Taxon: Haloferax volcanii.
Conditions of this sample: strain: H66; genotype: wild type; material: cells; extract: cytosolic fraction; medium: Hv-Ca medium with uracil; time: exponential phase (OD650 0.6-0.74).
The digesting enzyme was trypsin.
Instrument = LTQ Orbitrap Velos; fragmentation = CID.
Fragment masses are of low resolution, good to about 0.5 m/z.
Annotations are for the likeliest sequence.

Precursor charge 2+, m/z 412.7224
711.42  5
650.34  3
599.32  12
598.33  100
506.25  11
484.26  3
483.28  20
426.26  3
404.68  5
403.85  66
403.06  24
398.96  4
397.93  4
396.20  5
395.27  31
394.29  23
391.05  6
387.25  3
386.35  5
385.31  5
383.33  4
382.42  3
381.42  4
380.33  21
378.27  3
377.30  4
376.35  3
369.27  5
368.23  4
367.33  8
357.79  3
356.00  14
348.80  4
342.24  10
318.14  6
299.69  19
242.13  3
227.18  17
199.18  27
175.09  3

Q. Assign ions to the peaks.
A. y6 at 598.33; parent-18^2+ at 403.85; a2 at 199.18; y5 at 483.28; y6^2+ at 299.69; b2 at 227.18; y6 isotope at 599.32; b3 at 342.24; y3 at 369.27; y7 at 711.42; b7 at 650.34; y4 at 426.26; y1 at 175.09; y5 isotope at 484.26; y5^2+ at 242.13

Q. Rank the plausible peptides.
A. LLDGGGHR
ID confidence: near certain
Could also be: none found

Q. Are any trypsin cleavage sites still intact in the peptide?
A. It has none.

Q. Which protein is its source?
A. Peptidase (JK351_05745, A0A8T5C1N6), residues 203 to 210; number of other genes with the same peptide: 3.